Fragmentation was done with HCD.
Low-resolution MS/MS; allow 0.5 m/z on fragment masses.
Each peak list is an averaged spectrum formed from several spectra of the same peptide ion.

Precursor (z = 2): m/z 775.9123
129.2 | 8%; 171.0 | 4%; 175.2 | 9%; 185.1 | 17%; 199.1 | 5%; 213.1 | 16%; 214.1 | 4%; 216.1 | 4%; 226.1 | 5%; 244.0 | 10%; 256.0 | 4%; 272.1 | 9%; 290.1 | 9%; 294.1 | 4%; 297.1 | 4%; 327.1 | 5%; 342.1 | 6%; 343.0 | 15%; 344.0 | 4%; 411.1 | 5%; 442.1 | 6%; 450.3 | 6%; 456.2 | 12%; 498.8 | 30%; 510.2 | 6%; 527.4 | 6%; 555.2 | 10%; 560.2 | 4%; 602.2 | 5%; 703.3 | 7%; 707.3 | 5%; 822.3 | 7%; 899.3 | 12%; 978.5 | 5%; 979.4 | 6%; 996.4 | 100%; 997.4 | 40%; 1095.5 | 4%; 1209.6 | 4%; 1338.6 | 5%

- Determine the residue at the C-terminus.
  That is arginine (R).

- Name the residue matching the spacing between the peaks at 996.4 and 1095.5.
  Subtraction gives 99.1, which matches the residue mass of valine (V) (99.1).

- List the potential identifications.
  IVENVPPVALNDDR
Conf.: 99%

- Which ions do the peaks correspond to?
  175.2 (y1), 290.1 (y2), 703.3 (y6), 899.3 (y8), 450.3 (y8^2), 996.4 (y9), 498.8 (y9^2), 1095.5 (y10), 1209.6 (y11), 1338.6 (y12), 213.1 (b2), 342.1 (b3), 456.2 (b4), 555.2 (b5), 272.1 (y2-H2O), 978.5 (y9-H2O), 979.4 (y9-NH3), 185.1 (a2), 527.4 (a5), 997.4 (y9 M+1)